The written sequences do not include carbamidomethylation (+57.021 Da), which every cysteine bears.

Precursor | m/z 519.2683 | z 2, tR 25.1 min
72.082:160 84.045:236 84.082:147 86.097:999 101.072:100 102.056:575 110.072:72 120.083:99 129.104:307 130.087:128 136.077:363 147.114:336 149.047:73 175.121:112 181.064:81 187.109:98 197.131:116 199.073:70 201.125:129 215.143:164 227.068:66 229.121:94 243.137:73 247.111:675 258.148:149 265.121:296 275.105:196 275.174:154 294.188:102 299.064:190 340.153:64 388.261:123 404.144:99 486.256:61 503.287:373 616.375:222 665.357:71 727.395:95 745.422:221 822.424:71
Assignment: EYEIDLQK
Est. probability: 99%
Formula: C46H72N10O17
Matched intensity: 69%
Precursor neutral mass: 1036.522 Da
Specificity: one end was not made by the enzyme
Annotation:
ion	m/z
y1	147.11
y2	275.17
y3	388.26
y4	503.29
y5	616.38
y6	745.42
y1-H2O	129.10
y1-NH3	130.09
y2-NH3	258.15
b2-H2O	275.11
a1	102.06
a2	265.12
internal-ID-CO	201.13
internal-EI-CO	215.14
internal-ID	229.12
internal-EI	243.14
immonium E-H2O	84.05
immonium K-NH3	84.08
immonium L/I	86.10
immonium Q	101.07
immonium Y	136.08

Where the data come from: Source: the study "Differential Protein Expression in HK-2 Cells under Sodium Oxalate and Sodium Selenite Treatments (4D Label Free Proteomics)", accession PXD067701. Species of origin: Homo sapiens. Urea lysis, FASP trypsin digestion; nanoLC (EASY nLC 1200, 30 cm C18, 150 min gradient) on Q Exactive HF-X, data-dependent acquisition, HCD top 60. The sample: strain: HK-2; material: cells; treatment: sodium oxalate. Proteolytic enzyme: trypsin. Fragmentation mode: HCD.